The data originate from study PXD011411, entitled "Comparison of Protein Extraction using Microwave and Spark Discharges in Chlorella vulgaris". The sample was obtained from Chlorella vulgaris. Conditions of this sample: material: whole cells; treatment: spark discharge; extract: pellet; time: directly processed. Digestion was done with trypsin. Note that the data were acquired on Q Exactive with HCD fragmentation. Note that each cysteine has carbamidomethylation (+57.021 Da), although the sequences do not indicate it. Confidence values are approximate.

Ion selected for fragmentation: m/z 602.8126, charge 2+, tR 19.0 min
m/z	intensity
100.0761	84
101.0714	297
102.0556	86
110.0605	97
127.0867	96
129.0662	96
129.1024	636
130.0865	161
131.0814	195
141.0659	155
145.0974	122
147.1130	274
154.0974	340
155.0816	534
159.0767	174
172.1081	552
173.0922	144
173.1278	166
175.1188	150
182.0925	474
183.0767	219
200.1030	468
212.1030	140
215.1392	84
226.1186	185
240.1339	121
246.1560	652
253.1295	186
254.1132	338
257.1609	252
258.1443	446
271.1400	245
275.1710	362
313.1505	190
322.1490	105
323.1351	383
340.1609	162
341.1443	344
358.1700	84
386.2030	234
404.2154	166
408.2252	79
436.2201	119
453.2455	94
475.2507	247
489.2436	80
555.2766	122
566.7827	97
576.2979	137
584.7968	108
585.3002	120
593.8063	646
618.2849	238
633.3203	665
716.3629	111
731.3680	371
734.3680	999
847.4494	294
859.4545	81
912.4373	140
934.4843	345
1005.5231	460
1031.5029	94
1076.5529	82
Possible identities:
#1 QAASLTGTAEQK: near certain
Matched intensity: 74%
Cleavages seen: 11 of 11
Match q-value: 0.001
Observed mass: 1203.611 Da
What each peak is: 147.1130 -> y1 | 275.1710 -> y2 | 404.2154 -> y3 | 475.2507 -> y4 | 576.2979 -> y5 | 633.3203 -> y6 | 734.3680 -> y7 | 847.4494 -> y8 | 934.4843 -> y9 | 1005.5231 -> y10 | 1076.5529 -> y11 | 200.1030 -> b2 | 271.1400 -> b3 | 358.1700 -> b4 | 129.1024 -> y1-H2O | 130.0865 -> y1-NH3 | 257.1609 -> y2-H2O | 258.1443 -> y2-NH3 | 386.2030 -> y3-H2O | 716.3629 -> y7-H2O | 182.0925 -> b2-H2O | 183.0767 -> b2-NH3 | 253.1295 -> b3-H2O | 254.1132 -> b3-NH3 | 340.1609 -> b4-H2O | 341.1443 -> b4-NH3 | 453.2455 -> b5-H2O | 555.2766 -> b6-NH3 | 912.4373 -> b10-H2O | 101.0714 -> a1 | 172.1081 -> a2 | 593.8063 -> p-H2O^2 | 131.0814 -> int(AS-CO) | 141.0659 -> int(AS-H2O) | 145.0974 -> int(TA-CO) | 155.0816 -> int(TA-H2O) | 159.0767 -> int(AS) | 173.0922 -> int(TA) | 215.1392 -> int(LT) | 102.0556 -> immonium E